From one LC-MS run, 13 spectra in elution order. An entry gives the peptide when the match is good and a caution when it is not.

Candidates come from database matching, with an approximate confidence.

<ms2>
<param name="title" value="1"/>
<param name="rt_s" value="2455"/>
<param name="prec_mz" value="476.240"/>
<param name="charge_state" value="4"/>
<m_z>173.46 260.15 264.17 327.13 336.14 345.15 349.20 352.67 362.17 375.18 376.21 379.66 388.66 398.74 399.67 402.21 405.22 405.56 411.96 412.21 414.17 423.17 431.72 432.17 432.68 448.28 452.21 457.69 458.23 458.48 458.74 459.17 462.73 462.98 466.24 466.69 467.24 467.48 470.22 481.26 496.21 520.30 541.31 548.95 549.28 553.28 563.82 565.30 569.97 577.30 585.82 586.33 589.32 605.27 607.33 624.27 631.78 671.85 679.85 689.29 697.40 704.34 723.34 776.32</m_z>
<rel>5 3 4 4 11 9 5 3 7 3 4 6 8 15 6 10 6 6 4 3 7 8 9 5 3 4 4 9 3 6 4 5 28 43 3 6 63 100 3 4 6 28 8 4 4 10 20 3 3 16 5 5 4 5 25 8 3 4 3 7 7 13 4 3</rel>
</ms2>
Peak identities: y(11)²⁺ (520.30), y(13)²⁺ (607.33), y(12)²⁺ (563.82), y(18)³⁺ (577.30), y(8)²⁺ (398.74), b(7)-H2O²⁺ (336.14), b(7)²⁺ (345.15), b(8)²⁺ (388.66), y(5) (541.31), b(9)-H2O²⁺ (423.17), y(7) (697.40), b(7) (689.29), b(8)-H2O²⁺ (379.66), b(10)-H2O²⁺ (466.69), y(13)³⁺ M+1 (405.56), y(13)³⁺ (405.22), y(7)²⁺ (349.20), y(12)³⁺ (376.21), y(14)²⁺ (671.85), b(8) (776.32), b(14)²⁺ (631.78)
Shortlist:
  DGSRGSESSSGVVGVGHLSK (confidence 0.99)
Protein match: Receptor-type tyrosine-protein phosphatase-like N (Ptprn, Q60673) | Protein positions: 218-237 | Protein's organism: Mus musculus | Order taken from the database: D1-G2, S3-S6, S10-V12, G16-K20

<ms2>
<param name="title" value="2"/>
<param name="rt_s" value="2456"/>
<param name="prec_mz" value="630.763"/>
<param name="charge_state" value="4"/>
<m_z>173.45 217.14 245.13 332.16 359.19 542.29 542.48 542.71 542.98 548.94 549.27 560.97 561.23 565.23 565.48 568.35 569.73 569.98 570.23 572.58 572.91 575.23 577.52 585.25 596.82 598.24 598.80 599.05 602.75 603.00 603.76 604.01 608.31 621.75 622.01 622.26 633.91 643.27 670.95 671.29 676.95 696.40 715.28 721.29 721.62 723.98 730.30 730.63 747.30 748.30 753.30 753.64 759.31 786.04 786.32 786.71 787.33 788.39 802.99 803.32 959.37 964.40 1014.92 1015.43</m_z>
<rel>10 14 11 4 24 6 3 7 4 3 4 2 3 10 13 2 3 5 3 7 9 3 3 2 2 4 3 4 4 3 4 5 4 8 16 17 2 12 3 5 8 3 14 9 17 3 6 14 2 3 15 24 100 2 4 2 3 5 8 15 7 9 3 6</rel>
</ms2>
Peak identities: y(19)³⁺ (759.31), y(3) (359.19), b(19)³⁺ (753.64), b(18)³⁺ M+1 (721.62), y(7)-H2O (803.32), y(18)³⁺ M+1 (730.63), a(2) (217.14), y(16)³⁺ (643.27), b(2) (245.13), y(16)²⁺ (964.40), b(18)³⁺ (721.29), y(14)³⁺ M+1 (572.91), y(17)³⁺ (676.95), y(20)³⁺ (802.99), y(14)³⁺ (572.58), y(17)²⁺ M+1 (1015.43), y(18)³⁺ (730.30), y(19)⁴⁺ M+1 (569.98), b(3) (332.16), y(17)²⁺ (1014.92), y(19)⁴⁺ M+2 (570.23), y(19)⁴⁺ (569.73), b(5)-H2O (575.23), y(5)-H2O (585.25)
Shortlist:
  IMSC(cam)TPDTQC(cam)PRDHSMEDPDK (confidence 0.90)
Protein match: (E3-independent) E2 ubiquitin-conjugating enzyme UBE2O (Ube2o, Q6ZPJ3) | Protein positions: 392-412 | Protein's organism: Mus musculus | Order taken from the database: P6-D7, T8-D18, D20-K21

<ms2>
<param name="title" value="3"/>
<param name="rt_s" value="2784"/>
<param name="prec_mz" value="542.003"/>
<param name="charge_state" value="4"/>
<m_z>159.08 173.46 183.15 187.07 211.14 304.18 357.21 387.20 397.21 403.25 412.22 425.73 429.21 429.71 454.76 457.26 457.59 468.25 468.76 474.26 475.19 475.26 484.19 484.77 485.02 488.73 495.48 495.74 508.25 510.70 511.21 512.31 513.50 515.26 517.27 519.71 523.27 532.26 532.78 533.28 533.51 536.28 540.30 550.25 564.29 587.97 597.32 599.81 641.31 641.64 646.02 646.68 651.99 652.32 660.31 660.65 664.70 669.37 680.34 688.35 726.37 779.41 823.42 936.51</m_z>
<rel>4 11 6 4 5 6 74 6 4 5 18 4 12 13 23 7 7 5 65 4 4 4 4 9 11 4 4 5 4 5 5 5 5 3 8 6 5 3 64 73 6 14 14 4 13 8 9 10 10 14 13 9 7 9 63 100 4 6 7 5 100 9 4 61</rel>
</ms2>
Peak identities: y(17)³⁺ M+1 (660.65), y(17)³⁺ (660.31), y(16)³⁺ M+1 (641.64), y(10)²⁺ (564.29), y(16)³⁺ (641.31), y(11)²⁺ (599.81), y(5) (517.27), y(15)³⁺ (587.97), b(9)²⁺ (519.71), b(9)-NH3²⁺ (511.21), y(17)⁴⁺ M+1 (495.74), b(9)-H2O²⁺ (510.70), b(8)²⁺ (484.19), b(14)³⁺ (550.25), b(8)-H2O²⁺ (475.19), a(2) (159.08), y(17)⁴⁺ (495.48), b(2) (187.07)
Shortlist:
  DAGC(cam)RPYM(ox)APERIDPSASR (confidence 0.90)
Protein match: Dual specificity mitogen-activated protein kinase kinase 4 (Map2k4, P47809) | Protein positions: 261-279 | Protein's organism: Mus musculus | Order taken from the database: D1-A2, R5-M8, P10-D14, P15-R19

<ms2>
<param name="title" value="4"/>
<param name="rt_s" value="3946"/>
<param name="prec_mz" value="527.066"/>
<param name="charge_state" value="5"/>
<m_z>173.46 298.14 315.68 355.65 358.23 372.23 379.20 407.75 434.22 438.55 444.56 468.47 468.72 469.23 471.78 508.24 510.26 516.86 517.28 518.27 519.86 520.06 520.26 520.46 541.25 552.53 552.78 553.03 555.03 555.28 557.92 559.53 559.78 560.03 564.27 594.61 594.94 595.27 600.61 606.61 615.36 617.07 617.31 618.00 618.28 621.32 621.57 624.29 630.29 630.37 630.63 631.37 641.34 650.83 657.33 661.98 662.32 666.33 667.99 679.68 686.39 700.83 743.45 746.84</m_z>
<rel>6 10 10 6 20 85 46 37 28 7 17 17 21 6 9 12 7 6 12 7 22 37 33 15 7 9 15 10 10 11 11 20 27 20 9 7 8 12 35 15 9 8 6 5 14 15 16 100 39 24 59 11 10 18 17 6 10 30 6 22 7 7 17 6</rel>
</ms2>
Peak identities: b(6)²⁺ (372.23), y(17)³⁺ M+1 (630.63), y(3) (379.20), y(17)³⁺ (630.29), b(7)²⁺ (407.75), y(12)²⁺ (666.33), b(18)³⁺ (679.68), b(11)²⁺ (650.83), y(12)-H2O²⁺ (657.33), y(12)³⁺ (444.56), b(6) (743.45), y(16)³⁺ (606.61), y(5) (595.27), y(4) (508.24), b(4) (517.28), y(5)²⁺ (298.14), b(5)²⁺ (315.68), b(17)³⁺ (641.34), b(8)²⁺ (471.78), int. PYQLIA (686.39), y(18)³⁺ (667.99), y(6)²⁺ (355.65)
Shortlist:
  KPYQLIAQDNEPEKPVADSETKM (confidence 0.90)
Protein match: Excitatory amino acid transporter 1 (Slc1a3, P56564) | Protein positions: 521-543 | Protein's organism: Mus musculus | Order taken from the database: K1-Q4, D9-E11, P12-A17, T21-M23

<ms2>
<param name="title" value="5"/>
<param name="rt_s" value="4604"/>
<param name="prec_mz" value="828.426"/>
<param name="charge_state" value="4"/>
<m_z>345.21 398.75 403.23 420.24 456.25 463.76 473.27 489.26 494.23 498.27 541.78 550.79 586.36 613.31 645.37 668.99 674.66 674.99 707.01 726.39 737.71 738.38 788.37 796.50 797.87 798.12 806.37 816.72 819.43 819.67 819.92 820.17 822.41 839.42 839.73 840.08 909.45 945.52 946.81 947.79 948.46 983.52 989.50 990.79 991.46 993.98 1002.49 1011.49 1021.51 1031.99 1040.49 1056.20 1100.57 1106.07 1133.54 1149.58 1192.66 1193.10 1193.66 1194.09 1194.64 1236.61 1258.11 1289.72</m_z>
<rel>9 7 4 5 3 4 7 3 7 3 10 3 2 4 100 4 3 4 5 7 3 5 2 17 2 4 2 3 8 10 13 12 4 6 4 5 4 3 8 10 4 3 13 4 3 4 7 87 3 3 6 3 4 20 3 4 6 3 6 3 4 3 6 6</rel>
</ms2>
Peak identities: y(13)²⁺ (645.37), b(21)²⁺ (1011.49), y(22)²⁺ (1106.07), y(7) (796.50), b(31)³⁺ (989.50), b(12)-H2O²⁺ (541.78), y(3) (345.21), b(30)³⁺ (946.81), y(7)²⁺ (398.75), b(8) (726.39), int. PPGGGQ (494.23), b(21)-H2O²⁺ (1002.49), y(4) (473.27), b(27)²⁺ (1258.11), y(13) (1289.72), y(12) (1192.66), b(9)²⁺ (420.24), b(22)³⁺ (707.01), b(7) (613.31), b(21)³⁺ M+1 (674.99), y(23)²⁺ (1149.58), b(12) (1100.57), b(10)²⁺ (463.76), y(22)³⁺ (737.71), b(12)²⁺ (550.79), y(25)²⁺ (1236.61), b(26)²⁺ (1194.09), y(24)²⁺ (1193.10), b(21)³⁺ (674.66), y(4)-NH3 (456.25), y(5) (586.36)
Shortlist:
  RGAAAADLLSSSPESQHGGTQPPGGGQPLLQPTK (confidence 0.90)
Protein match: Tyrosine-protein phosphatase non-receptor type 23 (Ptpn23, Q6PB44) | Protein positions: 1168-1201 | Protein's organism: Mus musculus | Order taken from the database: R1-D7, P13-Q21, P23-G26, P28-L29, P32-K34

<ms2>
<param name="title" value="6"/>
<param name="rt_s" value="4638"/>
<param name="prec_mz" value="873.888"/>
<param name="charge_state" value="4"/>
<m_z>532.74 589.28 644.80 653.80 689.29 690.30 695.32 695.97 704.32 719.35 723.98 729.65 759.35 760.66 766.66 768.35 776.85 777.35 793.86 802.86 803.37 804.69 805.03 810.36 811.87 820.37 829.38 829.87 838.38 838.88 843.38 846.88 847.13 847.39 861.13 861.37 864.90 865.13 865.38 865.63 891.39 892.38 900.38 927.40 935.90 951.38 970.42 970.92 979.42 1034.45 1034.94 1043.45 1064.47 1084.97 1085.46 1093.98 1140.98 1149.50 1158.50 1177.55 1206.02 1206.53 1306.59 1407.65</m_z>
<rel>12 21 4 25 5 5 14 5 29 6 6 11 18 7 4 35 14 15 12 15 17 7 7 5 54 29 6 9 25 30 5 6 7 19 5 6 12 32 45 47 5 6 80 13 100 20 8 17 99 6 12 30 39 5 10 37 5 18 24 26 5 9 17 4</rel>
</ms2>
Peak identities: y(19)²⁺ (935.90), y(20)²⁺ (979.42), y(18)²⁺ (900.38), b(15)²⁺ (811.87), b(10) (1064.47), y(22)²⁺ (1093.98), b(14)²⁺ (768.35), y(21)²⁺ (1043.45), b(16)-NH3²⁺ (838.88), b(13)²⁺ (704.32), y(17)²⁺ (820.37), b(11) (1177.55), b(12)²⁺ (653.80), b(16)-H2O²⁺ (838.38), y(23)²⁺ (1158.50), b(11)²⁺ (589.28), b(9) (951.38), b(16)²⁺ (847.39), b(14)-H2O²⁺ (759.35), b(12) (1306.59), b(15)-H2O²⁺ M+1 (803.37), b(18)²⁺ (970.92), y(16)²⁺ M+1 (777.35), b(15)-H2O²⁺ (802.86), b(13)-H2O²⁺ (695.32), y(16)²⁺ (776.85), b(17)²⁺ (927.40), y(21)-NH3²⁺ (1034.94), b(10)²⁺ (532.74), y(22)³⁺ (729.65), y(22)-NH3²⁺ (1085.46), y(24)-NH3²⁺ (1206.53), y(20)-H2O²⁺ (970.42), y(21)-H2O²⁺ (1034.45), y(15)²⁺ (719.35), y(22)-H2O²⁺ (1084.97), b(7) (689.29), y(24)-H2O²⁺ (1206.02), y(21)³⁺ (695.97), y(18)-H2O²⁺ (891.39), y(24)³⁺ (810.36), b(13) (1407.65), b(12)-H2O²⁺ (644.80)
Shortlist:
  RGSDASDFDLLETQSAC(cam)SDTSESSAAGGQGSSRR (confidence 0.90)
Protein match: Microtubule-actin cross-linking factor 1, isoforms 6/7 (Macf1, Q69ZZ9) | Protein positions: 3245-3278 | Protein's organism: Mus musculus | Order taken from the database: R1-D7, F8-D9, T20-R34

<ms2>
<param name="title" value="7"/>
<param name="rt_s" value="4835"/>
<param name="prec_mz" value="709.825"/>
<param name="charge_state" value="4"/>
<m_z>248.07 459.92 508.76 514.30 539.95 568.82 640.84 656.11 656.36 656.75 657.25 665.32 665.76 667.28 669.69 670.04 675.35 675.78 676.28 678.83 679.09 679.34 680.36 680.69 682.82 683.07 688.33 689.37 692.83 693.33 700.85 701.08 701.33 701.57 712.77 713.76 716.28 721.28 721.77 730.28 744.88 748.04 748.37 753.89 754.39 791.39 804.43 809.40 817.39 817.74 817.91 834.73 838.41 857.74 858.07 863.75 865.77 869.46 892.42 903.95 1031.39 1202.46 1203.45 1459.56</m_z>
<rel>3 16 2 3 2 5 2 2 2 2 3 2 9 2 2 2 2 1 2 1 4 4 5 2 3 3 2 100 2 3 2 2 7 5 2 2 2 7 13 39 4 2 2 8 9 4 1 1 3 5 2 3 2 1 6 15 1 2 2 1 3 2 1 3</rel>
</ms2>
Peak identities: y(13)²⁺ (689.37), b(13)²⁺ (730.28), y(13)³⁺ (459.92), y(24)³⁺ (863.75), b(13)-NH3²⁺ (721.77), y(14)²⁺ M+1 (754.39), b(12)²⁺ (665.76), y(14)²⁺ (753.89), b(13)-H2O²⁺ (721.28), y(10)²⁺ (568.82), y(13)-H2O²⁺ (680.36), y(14)-H2O²⁺ (744.88), b(12)-NH3²⁺ (657.25), b(9) (1031.39), b(13) (1459.56), y(23)³⁺ (834.73), y(4) (514.30), b(2) (248.07), b(12)-H2O²⁺ (656.75), y(21)³⁺ M+1 (748.37), b(11) (1202.46), y(12)²⁺ (640.84), y(15)²⁺ (817.91), y(7) (869.46), y(21)³⁺ (748.04), y(15)-NH3²⁺ (809.40)
Shortlist:
  SC(cam)SMELHGEGNQEPGSPAVFAHPLER (confidence 0.90)
Protein match: DENN domain-containing protein 4C (Dennd4c, A6H8H2) | Protein positions: 1246-1271 | Protein's organism: Mus musculus | Order taken from the database: S1-C2, M4-E5, L6-E9, G10-N11, G15-S16, P17-V19, F20-H22, P23-R26

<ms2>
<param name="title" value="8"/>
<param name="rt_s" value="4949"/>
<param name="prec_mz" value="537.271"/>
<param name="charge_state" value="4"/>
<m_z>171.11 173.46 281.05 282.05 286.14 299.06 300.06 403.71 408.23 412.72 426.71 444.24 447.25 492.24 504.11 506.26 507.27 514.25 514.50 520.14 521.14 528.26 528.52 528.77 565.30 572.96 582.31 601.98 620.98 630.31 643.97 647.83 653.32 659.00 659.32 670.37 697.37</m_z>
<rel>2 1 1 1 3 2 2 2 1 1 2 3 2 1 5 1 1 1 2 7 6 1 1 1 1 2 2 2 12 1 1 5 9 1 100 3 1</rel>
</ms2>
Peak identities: y(19)³⁺ (659.32), y(18)³⁺ (620.98), y(12)²⁺ (647.83), b(3) (286.14), y(9)²⁺ (444.24), b(9)²⁺ (426.71), b(2) (171.11), y(16)³⁺ (572.96), y(11)²⁺ (582.31), y(17)³⁺ (601.98), b(12)²⁺ (630.31), int. VMYL (507.27), b(10)²⁺ (492.24), y(13)²⁺ (697.37)
Shortlist:
  GLDGSSHVVMYLGTSTGSLHK (confidence 0.90)
Protein match: Semaphorin-4A (Sema4a, Q62178) | Protein positions: 425-445 | Protein's organism: Mus musculus | Order taken from the database: G1-L2, S6-V8, Y11-L12, G13-K21

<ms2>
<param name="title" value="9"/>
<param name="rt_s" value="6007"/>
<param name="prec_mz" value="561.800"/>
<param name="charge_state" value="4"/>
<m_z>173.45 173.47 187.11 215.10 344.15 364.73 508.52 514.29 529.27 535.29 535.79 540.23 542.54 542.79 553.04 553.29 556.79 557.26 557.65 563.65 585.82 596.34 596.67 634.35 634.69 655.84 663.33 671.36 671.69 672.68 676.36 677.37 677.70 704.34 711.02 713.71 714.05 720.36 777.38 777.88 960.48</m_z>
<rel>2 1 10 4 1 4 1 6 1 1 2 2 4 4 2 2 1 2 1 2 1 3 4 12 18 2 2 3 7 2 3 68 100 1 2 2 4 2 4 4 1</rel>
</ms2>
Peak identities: y(17)³⁺ M+1 (677.70), y(17)³⁺ (677.37), y(16)³⁺ M+1 (634.69), y(16)³⁺ (634.35), a(2) (187.11), y(13)³⁺ (514.29), y(15)³⁺ M+1 (596.67), b(2) (215.10), y(6)²⁺ (364.73), y(15)³⁺ (596.34), b(5)-NH3 (540.23), b(5) (557.26), b(3) (344.15), b(9)-NH3²⁺ (529.27), y(10)²⁺ (585.82)
Shortlist:
  DVENVFTIRTPEDANRVLR (confidence 0.90)
Protein match: Apoptosis-inducing factor 3 (Aifm3, Q3TY86) | Protein positions: 310-328 | Protein's organism: Mus musculus | Order taken from the database: D1-V2, T7-R9, T10-D13, A14-R19

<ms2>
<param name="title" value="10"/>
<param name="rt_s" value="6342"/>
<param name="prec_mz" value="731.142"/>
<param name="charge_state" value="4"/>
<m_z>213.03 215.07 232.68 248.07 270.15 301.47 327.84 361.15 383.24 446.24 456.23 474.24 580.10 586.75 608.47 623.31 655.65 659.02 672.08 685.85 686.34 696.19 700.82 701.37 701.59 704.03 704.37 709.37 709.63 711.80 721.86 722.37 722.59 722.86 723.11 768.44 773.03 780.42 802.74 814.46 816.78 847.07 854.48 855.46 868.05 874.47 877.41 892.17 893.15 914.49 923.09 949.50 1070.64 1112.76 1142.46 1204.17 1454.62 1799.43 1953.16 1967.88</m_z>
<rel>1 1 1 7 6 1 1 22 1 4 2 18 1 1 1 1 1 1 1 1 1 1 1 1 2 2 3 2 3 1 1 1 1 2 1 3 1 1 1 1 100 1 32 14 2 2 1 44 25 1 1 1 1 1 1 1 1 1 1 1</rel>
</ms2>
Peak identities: y(22)³⁺ (816.78), y(24)³⁺ (892.17), y(23)³⁺ (854.48), b(3) (361.15), b(4) (474.24), b(2) (248.07), a(4) (446.24), y(14)²⁺ (768.44), b(4)-H2O (456.23), y(16)²⁺ (874.47), int. PQLHPQ (701.37), b(8) (949.50)
Shortlist:
  SC(cam)LLPQLHPQPDSGPQGRLPENVLLR (confidence 0.60)
  something unlisted (confidence 0.40)

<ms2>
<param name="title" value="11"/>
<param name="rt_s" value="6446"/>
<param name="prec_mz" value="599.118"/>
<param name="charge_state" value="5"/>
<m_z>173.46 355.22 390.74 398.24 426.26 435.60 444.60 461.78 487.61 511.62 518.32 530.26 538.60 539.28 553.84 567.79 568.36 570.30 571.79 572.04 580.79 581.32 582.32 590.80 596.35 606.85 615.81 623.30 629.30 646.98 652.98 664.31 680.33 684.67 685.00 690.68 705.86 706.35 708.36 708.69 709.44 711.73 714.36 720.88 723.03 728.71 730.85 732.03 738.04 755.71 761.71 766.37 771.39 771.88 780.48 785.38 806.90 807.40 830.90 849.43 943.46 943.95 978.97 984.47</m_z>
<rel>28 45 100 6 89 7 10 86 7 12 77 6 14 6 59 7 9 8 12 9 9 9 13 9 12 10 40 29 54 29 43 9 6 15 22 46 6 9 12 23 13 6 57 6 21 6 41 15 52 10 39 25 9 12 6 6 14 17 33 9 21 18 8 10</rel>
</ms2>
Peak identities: b(8)²⁺ (390.74), b(9)²⁺ (426.26), b(10)²⁺ (461.78), b(11)²⁺ (518.32), b(12)²⁺ (553.84), y(19)³⁺ (714.36), y(16)³⁺ (629.30), y(20)³⁺ (738.04), y(18)³⁺ (690.68), b(7)²⁺ (355.22), y(17)³⁺ (652.98), y(12)²⁺ (730.85), y(10)²⁺ (615.81), y(21)³⁺ (761.71), y(14)²⁺ (830.90), y(13)²⁺ (766.37), b(7) (709.44), b(6) (596.35), a(6) (568.36), y(17)²⁺ (978.97), b(8) (780.48), y(11)²⁺ (680.33)
Shortlist:
  VRPGSVLAAALAPQEATEPVRDVSWDEK (confidence 0.90)
Protein match: G protein-regulated inducer of neurite outgrowth 1 (Gprin1, Q3UNH4) | Protein positions: 813-840 | Protein's organism: Mus musculus | Order taken from the database: V1-V6, P13-Q14, P19-K28

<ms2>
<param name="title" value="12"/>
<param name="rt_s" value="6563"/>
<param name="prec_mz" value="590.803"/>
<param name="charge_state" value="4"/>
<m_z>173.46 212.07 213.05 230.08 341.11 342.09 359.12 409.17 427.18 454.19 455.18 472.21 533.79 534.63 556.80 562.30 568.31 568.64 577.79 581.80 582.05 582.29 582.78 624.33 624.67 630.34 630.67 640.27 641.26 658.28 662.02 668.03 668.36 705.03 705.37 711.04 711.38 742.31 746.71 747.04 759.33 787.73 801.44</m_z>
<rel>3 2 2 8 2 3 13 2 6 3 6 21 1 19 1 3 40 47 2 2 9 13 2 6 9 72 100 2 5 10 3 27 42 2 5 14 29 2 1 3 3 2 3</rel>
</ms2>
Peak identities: y(17)³⁺ M+1 (630.67), y(17)³⁺ (630.34), y(16)³⁺ M+1 (568.64), y(18)³⁺ M+1 (668.36), y(16)³⁺ (568.31), y(19)³⁺ M+1 (711.38), y(18)³⁺ (668.03), b(4) (472.21), y(15)³⁺ (534.63), y(19)³⁺ (711.04), b(3) (359.12), b(5) (658.28), b(2) (230.08), b(4)-NH3 (455.18), b(5)-NH3 (641.26), b(3)-NH3 (342.09), b(4)-H2O (454.19), y(15)²⁺ (801.44), b(6) (759.33), b(3)-H2O (341.11), b(2)-NH3 (213.05), b(2)-H2O (212.07), b(6)-NH3 (742.31), b(5)-H2O (640.27), y(10)²⁺ (556.80)
Shortlist:
  DNELWTPLHAAATC(cam)GHINLVK (confidence 0.90)
Protein match: Protein phosphatase 1 regulatory inhibitor subunit 16B (Ppp1r16b, Q8VHQ3) | Protein positions: 131-151 | Protein's organism: Mus musculus | Order taken from the database: D1-N2, P7-A11, A12-K21

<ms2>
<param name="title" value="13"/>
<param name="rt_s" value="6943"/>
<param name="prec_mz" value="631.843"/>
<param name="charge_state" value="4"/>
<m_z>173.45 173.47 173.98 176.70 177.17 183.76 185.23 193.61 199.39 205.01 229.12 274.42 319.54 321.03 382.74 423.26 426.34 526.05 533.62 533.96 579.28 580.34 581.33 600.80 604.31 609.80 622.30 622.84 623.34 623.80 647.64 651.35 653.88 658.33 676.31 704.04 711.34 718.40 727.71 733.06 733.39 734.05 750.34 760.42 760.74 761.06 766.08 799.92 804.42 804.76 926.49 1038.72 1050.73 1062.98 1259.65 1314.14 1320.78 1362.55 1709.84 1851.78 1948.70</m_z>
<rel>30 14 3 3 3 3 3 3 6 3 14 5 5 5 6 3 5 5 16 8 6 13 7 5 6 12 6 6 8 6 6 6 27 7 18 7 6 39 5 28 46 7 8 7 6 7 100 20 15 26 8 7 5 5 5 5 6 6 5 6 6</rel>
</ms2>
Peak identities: y(21)³⁺ (766.08), y(20)³⁺ M+1 (733.39), y(13)²⁺ (718.40), y(20)³⁺ (733.06), y(12)²⁺ (653.88), y(22)³⁺ M+1 (804.76), y(14)²⁺ (799.92), y(14)³⁺ (533.62), y(22)³⁺ (804.42), b(2) (229.12), y(11)²⁺ (580.34), b(11)²⁺ (609.80), b(9) (926.49), b(6)-NH3 (623.34), y(19)³⁺ (704.04), b(11)-H2O²⁺ (600.80)
Shortlist:
  LDVSKPTNAYEFGQVLSTISARK (confidence 0.90)
Protein match: Sperm-associated antigen 1 (Spag1, Q80ZX8) | Protein positions: 773-795 | Protein's organism: Mus musculus | Order taken from the database: K5-A9, G13-K23

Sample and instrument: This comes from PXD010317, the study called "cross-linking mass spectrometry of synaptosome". Sample from Mus musculus. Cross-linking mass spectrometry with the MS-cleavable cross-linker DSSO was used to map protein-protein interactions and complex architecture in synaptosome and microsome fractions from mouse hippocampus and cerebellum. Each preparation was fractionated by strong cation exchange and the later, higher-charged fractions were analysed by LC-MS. Recorded for this sample: run type: fraction series; strain: C57BL/6; material: cerebellum; extract: synaptosome fraction; treatment: DSSO cross-linking; fraction: SCX fraction 17. The proteins had been digested by trypsin. Acquisition details: instrument LTQ Orbitrap Elite, fragmentation CID.